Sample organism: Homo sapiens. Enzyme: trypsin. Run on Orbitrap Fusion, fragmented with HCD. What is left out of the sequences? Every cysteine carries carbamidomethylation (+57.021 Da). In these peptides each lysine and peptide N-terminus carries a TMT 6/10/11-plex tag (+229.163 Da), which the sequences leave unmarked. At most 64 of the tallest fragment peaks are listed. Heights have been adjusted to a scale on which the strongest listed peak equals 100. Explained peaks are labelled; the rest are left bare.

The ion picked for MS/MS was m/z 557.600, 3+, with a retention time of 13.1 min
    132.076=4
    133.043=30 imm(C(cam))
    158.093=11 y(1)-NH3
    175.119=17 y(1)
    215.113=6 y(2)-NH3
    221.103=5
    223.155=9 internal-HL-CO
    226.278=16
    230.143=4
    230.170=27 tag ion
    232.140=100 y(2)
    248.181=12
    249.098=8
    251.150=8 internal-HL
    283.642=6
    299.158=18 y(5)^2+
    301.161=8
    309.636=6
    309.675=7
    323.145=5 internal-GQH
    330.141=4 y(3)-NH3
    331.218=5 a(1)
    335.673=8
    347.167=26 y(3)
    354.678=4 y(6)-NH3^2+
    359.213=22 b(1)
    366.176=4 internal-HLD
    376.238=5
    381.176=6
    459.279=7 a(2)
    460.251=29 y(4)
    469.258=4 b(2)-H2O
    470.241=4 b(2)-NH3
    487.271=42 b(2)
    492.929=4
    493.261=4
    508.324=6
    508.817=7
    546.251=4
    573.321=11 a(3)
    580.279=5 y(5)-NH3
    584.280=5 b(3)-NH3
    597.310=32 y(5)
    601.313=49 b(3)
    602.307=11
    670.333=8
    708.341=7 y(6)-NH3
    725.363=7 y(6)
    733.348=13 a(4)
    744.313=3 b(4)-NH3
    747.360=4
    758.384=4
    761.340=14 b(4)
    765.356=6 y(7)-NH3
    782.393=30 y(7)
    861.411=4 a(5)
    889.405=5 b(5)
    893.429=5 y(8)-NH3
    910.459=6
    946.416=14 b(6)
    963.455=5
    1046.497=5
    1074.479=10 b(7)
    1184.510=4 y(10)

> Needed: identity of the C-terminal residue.
Residue: arginine (R).

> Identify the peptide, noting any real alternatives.
  EQNCQGQHLDGR (near certain, 99%)

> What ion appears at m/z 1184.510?
That peak, m/z 1184.510, is y(10): the last 10 residues (NCQGQHLDGR), charge 1+.